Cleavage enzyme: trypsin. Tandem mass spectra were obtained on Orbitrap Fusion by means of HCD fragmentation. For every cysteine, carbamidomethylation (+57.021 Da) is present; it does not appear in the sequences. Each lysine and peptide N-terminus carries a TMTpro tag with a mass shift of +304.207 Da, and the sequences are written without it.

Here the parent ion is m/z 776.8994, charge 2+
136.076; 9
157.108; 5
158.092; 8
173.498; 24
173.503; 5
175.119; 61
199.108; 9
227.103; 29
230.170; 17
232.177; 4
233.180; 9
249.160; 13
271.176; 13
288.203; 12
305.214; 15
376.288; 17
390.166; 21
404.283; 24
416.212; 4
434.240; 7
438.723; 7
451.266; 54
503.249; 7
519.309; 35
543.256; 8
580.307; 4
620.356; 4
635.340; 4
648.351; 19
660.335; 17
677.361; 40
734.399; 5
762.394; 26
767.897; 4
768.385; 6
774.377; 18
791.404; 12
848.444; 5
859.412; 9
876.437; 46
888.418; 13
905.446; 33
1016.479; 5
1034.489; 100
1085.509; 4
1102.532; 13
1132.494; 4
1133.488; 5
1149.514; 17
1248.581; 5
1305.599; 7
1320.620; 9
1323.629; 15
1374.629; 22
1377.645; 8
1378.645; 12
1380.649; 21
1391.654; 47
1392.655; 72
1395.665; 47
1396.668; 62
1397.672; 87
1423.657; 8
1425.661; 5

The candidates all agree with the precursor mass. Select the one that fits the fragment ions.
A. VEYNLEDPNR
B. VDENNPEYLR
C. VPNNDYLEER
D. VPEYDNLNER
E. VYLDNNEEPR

B, VDENNPEYLR.

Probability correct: 99%
Fragment assignments:
ion	m/z
imm. Y	136.076
y1-H2O	157.108
y1-NH3	158.092
y1	175.119
int(PE-CO)	199.108
int(PE)	227.103
y2-NH3	271.176
y2	288.203
intact tag	305.214
a1	376.288
int(PEY)	390.166
b1	404.283
y3-NH3	434.240
y3	451.266
int(PEYL)	503.249
b2	519.309
y4	580.307
a3	620.356
b3	648.351
y5-NH3	660.335
y5	677.361
a4	734.399
b4	762.394
parent-H2O(2+)	767.897
parent-NH3(2+)	768.385
y6-NH3	774.377
y6	791.404
a5	848.444
b5-NH3	859.412
b5	876.437
y7-NH3	888.418
y7	905.446
y8-H2O	1016.479
y8	1034.489
b7-NH3	1085.509
b7	1102.532
y9-NH3	1132.494
y9-NH3+i	1133.488
y9	1149.514